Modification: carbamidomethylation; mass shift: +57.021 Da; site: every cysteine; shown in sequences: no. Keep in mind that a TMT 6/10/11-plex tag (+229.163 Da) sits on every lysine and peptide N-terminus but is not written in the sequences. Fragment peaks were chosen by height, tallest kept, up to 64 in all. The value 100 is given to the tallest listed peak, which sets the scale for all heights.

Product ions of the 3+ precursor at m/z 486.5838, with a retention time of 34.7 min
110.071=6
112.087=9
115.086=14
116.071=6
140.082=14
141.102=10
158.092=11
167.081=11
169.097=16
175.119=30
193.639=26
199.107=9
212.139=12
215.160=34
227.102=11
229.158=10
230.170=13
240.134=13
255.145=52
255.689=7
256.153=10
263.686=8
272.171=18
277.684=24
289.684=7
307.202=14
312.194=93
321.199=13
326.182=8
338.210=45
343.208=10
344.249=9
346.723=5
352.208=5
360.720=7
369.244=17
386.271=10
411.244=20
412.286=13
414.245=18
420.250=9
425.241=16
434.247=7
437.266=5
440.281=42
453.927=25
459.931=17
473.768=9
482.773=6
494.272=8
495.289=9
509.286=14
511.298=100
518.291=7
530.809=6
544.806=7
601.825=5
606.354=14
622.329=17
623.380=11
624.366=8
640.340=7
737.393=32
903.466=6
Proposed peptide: RAPS[Phospho]PEPAAPR 99%
Modifications: phosphorylation on S4
Calculated mass: 1456.7391 Da
Precursor error: -6.5 ppm
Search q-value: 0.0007
From protein: B-cell lymphoma 3 protein (BCL3, P20749)
Species: Homo sapiens
Specificity: one end was not made by the enzyme
Identified fragments: y1 = 175.119, y2 = 272.171, y3 = 343.208, y4 = 414.245, y5 = 511.298, y5++ = 256.153, y6 = 640.340, y7 = 737.393, b1 = 386.271, b1++ = 193.639, b2++ = 229.158, b3++ = 277.684, y1-NH3 = 158.092, y2-NH3 = 255.145, y3-NH3 = 326.182, y5-NH3 = 494.272, y6-H2O = 622.329, y9-H3PO4 = 903.466, b2-NH3 = 440.281, b4-H3PO4 = 623.380, b4-H3PO4++ = 312.194, b5-H3PO4++ = 360.720, b6-H3PO4++ = 425.241, b7-H3PO4++ = 473.768, b8-H3PO4++ = 509.286, b9-H3PO4++ = 544.806, precursor-H3PO4+++ = 453.927, internal AP-CO = 141.102, internal AP = 169.097, internal PE-CO = 199.107, internal PE = 227.102, internal PAA = 240.134, immonium R-NH3 = 112.087, intact tag = 230.170

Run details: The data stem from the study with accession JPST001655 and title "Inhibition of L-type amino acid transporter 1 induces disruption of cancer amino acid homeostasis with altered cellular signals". Taxonomy: Homo sapiens. Phosphoproteomics of three human biliary tract cancer cell lines treated briefly with the LAT1 inhibitor JPH203 versus untreated controls. Cells were treated for 15 or 30 minutes to find immediate phosphorylation signaling changes. Experimental condition: material: biliary tract cancer cells; strain: KKU-100; time: 30 min; extract: Fe(III)-IMAC phosphopeptide enrichment. Protease: trypsin. Mass spectrometer used: Q Exactive.